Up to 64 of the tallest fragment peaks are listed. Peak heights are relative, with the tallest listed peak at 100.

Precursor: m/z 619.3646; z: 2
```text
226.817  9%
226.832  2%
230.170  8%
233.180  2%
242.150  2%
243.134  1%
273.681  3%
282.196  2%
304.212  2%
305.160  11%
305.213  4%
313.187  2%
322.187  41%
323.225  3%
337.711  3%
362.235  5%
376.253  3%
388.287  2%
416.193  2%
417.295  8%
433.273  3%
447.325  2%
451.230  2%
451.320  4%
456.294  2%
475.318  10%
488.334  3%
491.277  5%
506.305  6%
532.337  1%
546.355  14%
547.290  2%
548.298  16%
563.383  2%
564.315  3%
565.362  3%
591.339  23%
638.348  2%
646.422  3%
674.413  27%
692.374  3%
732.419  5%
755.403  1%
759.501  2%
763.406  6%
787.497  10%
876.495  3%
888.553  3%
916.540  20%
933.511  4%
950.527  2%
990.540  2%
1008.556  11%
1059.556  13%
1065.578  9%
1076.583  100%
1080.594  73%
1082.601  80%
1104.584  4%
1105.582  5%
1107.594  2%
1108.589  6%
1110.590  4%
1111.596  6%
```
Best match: [TMTpro]-GLAQLEFR
Confidence: 99%
Lower-ranked matches: none found
PTMs: a TMTpro tag on the N-terminus; Error: -0.4 ppm; Intensity explained: 27%; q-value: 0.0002; Protein: Uncharacterized protein (Bd0075, Q6MRK3); Position in protein: 616-623; Residues whose order the peaks leave open: F7-R8
Peak identities:
305.160	y2-NH3
305.213	intact tag
313.187	int(LAQ)
322.187	y2
362.235	b1
447.325	a2
451.230	y3
475.318	b2
546.355	b3
547.290	y4-NH3
564.315	y4
646.422	a4
674.413	b4
692.374	y5
759.501	a5
763.406	y6
787.497	b5
876.495	y7
916.540	b6

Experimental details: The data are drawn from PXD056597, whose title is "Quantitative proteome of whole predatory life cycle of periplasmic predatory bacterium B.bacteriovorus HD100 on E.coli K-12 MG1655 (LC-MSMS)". Sample: Bdellovibrio bacteriovorus HD100. The sample: strain: HD100 and K-12 MG1655; material: cell pellet; genotype: wild type; medium: Ca/HEPES buffer. Proteins were proteolysed with trypsin. Instrument | Orbitrap Fusion Lumos.